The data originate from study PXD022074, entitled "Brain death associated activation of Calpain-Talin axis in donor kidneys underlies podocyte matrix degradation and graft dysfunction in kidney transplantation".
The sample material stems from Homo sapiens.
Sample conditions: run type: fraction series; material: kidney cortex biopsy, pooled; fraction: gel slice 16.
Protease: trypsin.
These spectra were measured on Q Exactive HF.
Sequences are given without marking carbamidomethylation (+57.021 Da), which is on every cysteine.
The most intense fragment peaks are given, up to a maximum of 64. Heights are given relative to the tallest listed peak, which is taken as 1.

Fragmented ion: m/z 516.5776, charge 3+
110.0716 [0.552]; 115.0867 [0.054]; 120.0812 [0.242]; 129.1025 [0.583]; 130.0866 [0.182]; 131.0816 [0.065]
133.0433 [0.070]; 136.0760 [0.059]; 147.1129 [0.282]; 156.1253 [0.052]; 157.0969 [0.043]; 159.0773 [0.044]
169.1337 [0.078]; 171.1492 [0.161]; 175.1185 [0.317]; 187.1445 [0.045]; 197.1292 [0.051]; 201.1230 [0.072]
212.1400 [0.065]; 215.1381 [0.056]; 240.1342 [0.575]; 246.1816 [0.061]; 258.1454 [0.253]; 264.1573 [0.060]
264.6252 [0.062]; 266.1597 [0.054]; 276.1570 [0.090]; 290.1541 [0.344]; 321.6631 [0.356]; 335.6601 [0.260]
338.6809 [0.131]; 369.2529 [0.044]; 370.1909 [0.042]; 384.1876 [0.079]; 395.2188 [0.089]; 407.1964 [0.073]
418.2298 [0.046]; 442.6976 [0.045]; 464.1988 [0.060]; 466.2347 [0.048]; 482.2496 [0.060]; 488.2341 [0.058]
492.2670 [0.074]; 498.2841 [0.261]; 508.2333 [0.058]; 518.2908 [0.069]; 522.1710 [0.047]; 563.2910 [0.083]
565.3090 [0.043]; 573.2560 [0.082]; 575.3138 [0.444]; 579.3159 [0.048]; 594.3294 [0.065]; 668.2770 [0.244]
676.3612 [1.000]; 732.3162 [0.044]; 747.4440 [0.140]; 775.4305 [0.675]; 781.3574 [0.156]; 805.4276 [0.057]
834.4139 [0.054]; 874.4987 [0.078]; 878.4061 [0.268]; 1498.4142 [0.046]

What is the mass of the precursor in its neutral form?
Take the m/z, subtract 1.00728, multiply what remains by 3, and you get 1546.711 Da.

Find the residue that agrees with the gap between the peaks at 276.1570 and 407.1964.
Delta = 131.0394; match: methionine (M) (residue mass 131.0405).

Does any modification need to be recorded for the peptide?
No modifications to list.

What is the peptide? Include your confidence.
HKFCPPLCTMEK
Estimated probability: 99%
Runners-up: nothing close

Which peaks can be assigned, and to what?
110.07 → Imm-H
120.08 → Imm-F
129.10 → y1-H2O
130.09 → y1-NH3
133.04 → Imm-C(cam)
147.11 → y1
258.15 → y2-H2O
266.16 → b2
276.16 → y2
335.66 → b5²⁺
384.19 → b6²⁺
395.22 → b3-H2O
407.20 → y3
488.23 → y8²⁺
522.17 → int. CTME
573.26 → b4
668.28 → y5
781.36 → y6
878.41 → y7

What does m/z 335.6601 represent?
The identity of the m/z 335.6601 peak is b5²⁺: the first 5 residues (HKFCP), charge 2+.

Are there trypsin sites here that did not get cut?
1, C-terminal to K2.

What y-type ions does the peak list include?
y1, y2, y3, y5, y6, y7 and y8.

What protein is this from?
Isobutyryl-CoA dehydrogenase, mitochondrial (ACAD8, Q9UKU7), residues 143 to 154.